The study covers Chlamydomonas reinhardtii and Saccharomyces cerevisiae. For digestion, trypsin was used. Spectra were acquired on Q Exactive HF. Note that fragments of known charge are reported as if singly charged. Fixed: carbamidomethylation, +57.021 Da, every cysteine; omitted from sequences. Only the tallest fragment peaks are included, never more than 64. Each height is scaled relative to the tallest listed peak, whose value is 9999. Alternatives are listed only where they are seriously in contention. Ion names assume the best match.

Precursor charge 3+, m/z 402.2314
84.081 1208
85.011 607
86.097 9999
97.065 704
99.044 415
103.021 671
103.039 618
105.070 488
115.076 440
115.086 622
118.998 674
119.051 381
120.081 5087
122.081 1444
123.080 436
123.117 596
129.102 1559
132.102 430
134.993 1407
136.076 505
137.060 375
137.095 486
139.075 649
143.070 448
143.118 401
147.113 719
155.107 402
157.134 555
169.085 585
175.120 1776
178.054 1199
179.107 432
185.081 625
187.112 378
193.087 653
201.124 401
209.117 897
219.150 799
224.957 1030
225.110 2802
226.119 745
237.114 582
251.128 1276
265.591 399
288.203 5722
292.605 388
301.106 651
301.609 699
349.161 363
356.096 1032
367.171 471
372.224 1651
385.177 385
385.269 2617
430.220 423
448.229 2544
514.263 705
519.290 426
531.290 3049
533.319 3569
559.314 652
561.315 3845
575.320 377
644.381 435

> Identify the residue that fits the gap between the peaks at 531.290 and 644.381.
Gap: 113.091 | Match: leucine or isoleucine (L/I) | Residue mass: 113.084

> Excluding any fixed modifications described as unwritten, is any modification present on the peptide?
Modifications to report: none.

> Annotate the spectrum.
mz,ion
86.097,imm L/I
120.081,imm F
175.120,y1
201.124,int. SL
288.203,y2
430.220,b4-H2O
448.229,b4
514.263,y4-NH3
531.290,y4
533.319,a5
561.315,b5
644.381,y5

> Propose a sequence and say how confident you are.
RGFSLLQDLR
Estimated probability: 99%

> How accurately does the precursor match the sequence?
The error is 0.0 ppm, given a calculated m/z of 402.2314.